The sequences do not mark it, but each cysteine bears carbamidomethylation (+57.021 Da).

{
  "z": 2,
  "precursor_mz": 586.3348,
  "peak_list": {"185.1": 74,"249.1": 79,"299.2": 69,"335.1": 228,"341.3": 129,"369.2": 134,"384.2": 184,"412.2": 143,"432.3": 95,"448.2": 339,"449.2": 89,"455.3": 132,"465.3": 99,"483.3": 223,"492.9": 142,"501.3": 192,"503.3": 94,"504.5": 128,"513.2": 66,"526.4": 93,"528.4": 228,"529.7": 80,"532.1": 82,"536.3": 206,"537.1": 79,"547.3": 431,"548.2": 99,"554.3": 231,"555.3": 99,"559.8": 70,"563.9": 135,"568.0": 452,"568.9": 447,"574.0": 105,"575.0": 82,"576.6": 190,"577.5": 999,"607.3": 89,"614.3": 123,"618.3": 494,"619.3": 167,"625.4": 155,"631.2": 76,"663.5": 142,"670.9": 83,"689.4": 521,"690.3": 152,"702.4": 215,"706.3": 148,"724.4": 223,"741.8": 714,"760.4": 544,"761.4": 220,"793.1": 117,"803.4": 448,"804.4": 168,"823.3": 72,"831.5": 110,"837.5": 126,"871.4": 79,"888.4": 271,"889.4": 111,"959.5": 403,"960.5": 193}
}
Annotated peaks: 577.5 parent-H2O²⁺, 760.4 y(7), 689.4 y(6), 618.3 y(5), 547.3 y(4), 448.2 y(3), 888.4 y(9), 554.3 b(7), 335.1 y(2), 483.3 b(6), 724.4 b(9), 761.4 y(7) iso1, 536.3 b(7)-H2O, 501.3 y(10)²⁺, 384.2 a(5), 619.3 y(5) iso1, 625.4 b(8), 690.3 y(6) iso1, 412.2 b(5), 455.3 a(6), 341.3 b(4), 837.5 b(10), 889.4 y(9) iso1, 831.5 y(8), 555.3 b(7) iso1, 465.3 b(6)-H2O, 548.2 y(4) iso1, 449.2 y(3) iso1, 607.3 b(8)-H2O, 537.1 b(7)-H2O iso1, 871.4 y(9)-NH3
Sequence: LGLGAAAAVLCR
Probability: 0.99
PTMs: only the fixed ones
Chemical formula: C50H90N16O14S
Theoretical neutral mass: 1170.6543 Da
Precursor error: +0.6 ppm
Share of listed intensity explained: 55%
Protein match: Nuclear pore complex protein Nup85 (CHLRE_08g383650v5, A0A2K3DI91)
Organism: Chlamydomonas reinhardtii
Observed mass: 1170.655 Da
Order taken from the database: L1-G2, C11-R12

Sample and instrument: Sample origin: Chlamydomonas reinhardtii. Sample conditions: run type: fraction series; strain: UTEX 2337 (cell wall-less); material: whole cells; extract: nuclear extract (CelLytic PN kit); method: size exclusion fractionation (BioSep-SEC-s4000), Orbitrap Fusion; fraction: 14. Digestion enzyme: trypsin. Fragments were measured at unit resolution, so match them within 0.5 m/z.